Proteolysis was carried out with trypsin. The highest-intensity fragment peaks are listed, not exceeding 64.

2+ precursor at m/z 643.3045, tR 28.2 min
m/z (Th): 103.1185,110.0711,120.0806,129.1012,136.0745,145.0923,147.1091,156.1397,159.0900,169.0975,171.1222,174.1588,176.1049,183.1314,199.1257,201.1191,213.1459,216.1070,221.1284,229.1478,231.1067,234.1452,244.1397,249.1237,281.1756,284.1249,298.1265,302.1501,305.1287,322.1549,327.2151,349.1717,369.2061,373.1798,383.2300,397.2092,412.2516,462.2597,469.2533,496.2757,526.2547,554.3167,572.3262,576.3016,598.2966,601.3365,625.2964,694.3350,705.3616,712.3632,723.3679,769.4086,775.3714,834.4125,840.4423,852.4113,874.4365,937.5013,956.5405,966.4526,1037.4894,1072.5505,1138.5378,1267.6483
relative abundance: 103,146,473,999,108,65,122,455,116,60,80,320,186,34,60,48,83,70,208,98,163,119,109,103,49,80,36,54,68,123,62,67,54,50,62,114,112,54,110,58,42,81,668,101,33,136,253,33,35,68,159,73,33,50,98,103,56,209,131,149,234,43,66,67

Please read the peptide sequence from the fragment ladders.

Precursor (2+) at m/z 643.3045: neutral mass 1284.594 Da.

Stepping through the y ions from the C-terminus, beginning from water plus a proton (19.018):
y2 234.1452: +215.1274 = possibly K + S
y3 349.1717: +115.0265 = D
y4 462.2597: +113.0880 = L/I
y5 576.3016: +114.0419 = N
y6 723.3679: +147.0663 = F
y7 852.4113: +129.0434 = E
y8 966.4526: +114.0413 = N
y9 1037.4894: +71.0368 = A
y10 1138.5378: +101.0484 = T
From the last y ion to the intact peptide (MH+): 147.06 = F

Partial sequence: FTANEFNLD[215.1274 Da]. I and L are not distinguished.

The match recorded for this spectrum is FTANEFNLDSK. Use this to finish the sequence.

SK accounts for the 215.1274 gap (calc. 215.127).
The whole peptide comes to 1284.599 Da, against 1284.594 measured.

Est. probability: 0.99
Annotation: 129.1012 (y1-H2O), 120.0806 (immonium F), 1037.4894 (y9), 221.1284 (a2), 723.3679 (y6), 966.4526 (y8), 234.1452 (y2), 249.1237 (b2), 852.4113 (y7), 576.3016 (y5), 349.1717 (y3), 1138.5378 (y10), 462.2597 (y4), 302.1501 (b3-H2O), 705.3616 (y6-H2O)